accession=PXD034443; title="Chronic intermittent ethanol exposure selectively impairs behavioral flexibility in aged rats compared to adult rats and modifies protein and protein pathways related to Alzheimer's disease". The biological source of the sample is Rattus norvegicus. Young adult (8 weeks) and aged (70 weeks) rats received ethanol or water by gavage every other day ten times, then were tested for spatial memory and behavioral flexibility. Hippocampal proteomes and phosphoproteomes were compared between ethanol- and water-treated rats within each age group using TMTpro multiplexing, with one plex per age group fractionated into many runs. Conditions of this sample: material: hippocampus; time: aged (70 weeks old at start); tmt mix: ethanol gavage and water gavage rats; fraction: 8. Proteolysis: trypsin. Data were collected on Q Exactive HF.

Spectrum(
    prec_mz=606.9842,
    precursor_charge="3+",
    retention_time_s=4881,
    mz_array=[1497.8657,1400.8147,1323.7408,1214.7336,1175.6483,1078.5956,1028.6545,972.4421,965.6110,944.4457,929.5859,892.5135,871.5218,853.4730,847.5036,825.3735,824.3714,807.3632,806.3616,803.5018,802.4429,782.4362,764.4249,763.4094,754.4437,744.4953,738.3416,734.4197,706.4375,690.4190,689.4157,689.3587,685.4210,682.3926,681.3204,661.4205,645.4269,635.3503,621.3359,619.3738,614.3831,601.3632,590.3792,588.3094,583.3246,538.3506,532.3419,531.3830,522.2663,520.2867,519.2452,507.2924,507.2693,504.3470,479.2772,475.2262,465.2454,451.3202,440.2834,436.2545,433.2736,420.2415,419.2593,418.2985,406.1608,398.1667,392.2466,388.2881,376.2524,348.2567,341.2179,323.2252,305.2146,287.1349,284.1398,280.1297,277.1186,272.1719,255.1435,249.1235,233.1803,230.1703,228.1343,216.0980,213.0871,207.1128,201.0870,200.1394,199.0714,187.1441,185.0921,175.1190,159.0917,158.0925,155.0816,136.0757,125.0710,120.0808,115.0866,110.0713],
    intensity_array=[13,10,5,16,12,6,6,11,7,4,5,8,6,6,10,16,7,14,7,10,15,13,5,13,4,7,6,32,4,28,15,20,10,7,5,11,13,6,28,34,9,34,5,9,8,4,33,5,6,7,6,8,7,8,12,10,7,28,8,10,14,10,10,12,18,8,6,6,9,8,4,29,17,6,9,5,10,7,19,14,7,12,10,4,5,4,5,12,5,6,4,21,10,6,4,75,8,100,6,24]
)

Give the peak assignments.
  175.12 y1 +R
  272.17 y2 +P
  520.29 y4 +TF
  621.34 y5 +T
  734.42 y6 +L
  847.50 y7 +L
  465.25 b1 +(tmtpro)-C(cam)
  681.32 b3 +SE
  738.34 b4 +G
  825.37 b5 +S
  972.44 b6 +F
  158.09 y1-NH3
  255.14 y2-NH3
  807.36 b5-H2O
  944.45 a6
  120.08 F immonium
  305.21 cleaved tag

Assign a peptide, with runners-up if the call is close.
(tmtpro)-C(cam)SEGSFLLTTFPR
Assignment confidence: 0.99

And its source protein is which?
Non-POU domain-containing octamer-binding protein (Nono, Q5FVM4), residues 213 to 225.

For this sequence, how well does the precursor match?
The calculated value is m/z 606.9842, and the resulting error is +0.1 ppm.

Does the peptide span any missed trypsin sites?
It has none.